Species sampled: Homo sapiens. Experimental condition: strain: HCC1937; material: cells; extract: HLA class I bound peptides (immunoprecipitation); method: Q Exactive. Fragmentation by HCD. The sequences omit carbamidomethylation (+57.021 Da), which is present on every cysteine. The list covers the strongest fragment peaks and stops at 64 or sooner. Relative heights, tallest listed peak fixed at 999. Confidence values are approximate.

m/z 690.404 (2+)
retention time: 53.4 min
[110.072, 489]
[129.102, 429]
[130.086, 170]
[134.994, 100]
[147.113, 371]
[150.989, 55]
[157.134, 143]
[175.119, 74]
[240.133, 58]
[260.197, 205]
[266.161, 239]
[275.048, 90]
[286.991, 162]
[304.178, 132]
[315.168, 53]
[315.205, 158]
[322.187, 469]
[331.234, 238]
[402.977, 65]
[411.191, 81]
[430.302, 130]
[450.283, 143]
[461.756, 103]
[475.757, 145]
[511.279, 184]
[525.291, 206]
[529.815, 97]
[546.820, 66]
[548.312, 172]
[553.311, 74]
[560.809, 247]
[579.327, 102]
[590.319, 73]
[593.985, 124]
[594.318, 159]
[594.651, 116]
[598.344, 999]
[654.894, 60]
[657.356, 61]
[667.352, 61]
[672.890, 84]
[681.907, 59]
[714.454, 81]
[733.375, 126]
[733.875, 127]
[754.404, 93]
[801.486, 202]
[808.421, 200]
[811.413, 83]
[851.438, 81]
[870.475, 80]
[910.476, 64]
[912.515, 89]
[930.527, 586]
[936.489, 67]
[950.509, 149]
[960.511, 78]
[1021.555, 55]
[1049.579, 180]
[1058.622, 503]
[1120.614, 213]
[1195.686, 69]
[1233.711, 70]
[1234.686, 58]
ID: AIHKESGQVVAIK
Probability correct: 0.99
Chemical formula: C61H106N18O18; Monoisotopic mass: 1378.7932 Da; Bonds covered: 11 of 12; Protein match: Serine/threonine-protein kinase 3 (STK3, Q13188); Residues: 44-56; Organism: Homo sapiens; Order not shown by the fragments: G7-Q8
Matched peaks: y1 +K 147.113, y2 +I 260.197, y3 +A 331.234, y4 +V 430.302, y7 +GQV 714.454, y8 +S 801.486, y9 +E 930.527, y10 +K 1058.622, y10 2+ 529.815, y11 +H 1195.686, y11 2+ 598.344, y12 2+ +I 654.894, b3 +AIH 322.187, b4 +K 450.283, b5 +E 579.327, b8 +SGQ 851.438, b9 +V 950.509, b9 2+ 475.757, b10 +V 1049.579, b10 2+ 525.291, b11 +A 1120.614, b11 2+ 560.809, b12 +I 1233.711, y1-H2O 129.102, y1-NH3 130.086, y9-H2O 912.515, b3-H2O 304.178, a2 157.134, internal-HK 266.161, immonium H 110.072